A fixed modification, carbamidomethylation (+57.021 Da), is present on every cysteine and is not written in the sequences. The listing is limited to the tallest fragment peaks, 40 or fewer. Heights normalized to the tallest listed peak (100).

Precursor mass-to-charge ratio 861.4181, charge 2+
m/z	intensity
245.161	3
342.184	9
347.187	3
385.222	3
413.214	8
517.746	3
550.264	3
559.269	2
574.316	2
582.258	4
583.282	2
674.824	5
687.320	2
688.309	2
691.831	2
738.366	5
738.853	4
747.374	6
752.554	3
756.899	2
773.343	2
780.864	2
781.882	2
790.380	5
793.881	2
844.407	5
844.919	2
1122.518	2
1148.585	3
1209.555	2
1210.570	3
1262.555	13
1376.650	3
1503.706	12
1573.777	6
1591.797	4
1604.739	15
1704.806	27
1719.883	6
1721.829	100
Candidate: MPLATSTDHGHNLQTV - 0.99
Modifications: none
Precursor mass error: +0.8 ppm
Matched intensity: 66%
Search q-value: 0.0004
Species: Mus musculus
Observed mass: 1720.822 Da
Residues whose order the peaks leave open: M1-P2, T5-H11
Fragment annotation:
245.161	3	?
342.184	9	b3
347.187	3	y3
385.222	3	a4
413.214	8	b4
517.746	3	?
550.264	3	?
559.269	2	?
574.316	2	y5
582.258	4	?
583.282	2	b6-H2O
674.824	5	?
687.320	2	?
688.309	2	?
691.831	2	?
738.366	5	y14-H2O++
738.853	4	y14-NH3++
747.374	6	y14++
752.554	3	?
756.899	2	?
773.343	2	?
780.864	2	?
781.882	2	?
790.380	5	?
793.881	2	b15-H2O++
844.407	5	?
844.919	2	?
1122.518	2	?
1148.585	3	?
1209.555	2	?
1210.570	3	?
1262.555	13	b12
1376.650	3	?
1503.706	12	b14
1573.777	6	y15-NH3
1591.797	4	?
1604.739	15	b15
1704.806	27	?
1719.883	6	?
1721.829	100	precursor

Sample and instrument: The sample is from Mus musculus. The sample: material: sperm from caudal epididymis; time: 8 weeks old; multiplexed genotypes: Tmem232 knockout and wild type. The proteins underwent trypsin digestion. Mass spectrometer: timsTOF Pro. Peaks come from MaxQuant's processed lists, in which most multiply charged fragments are given as 1+.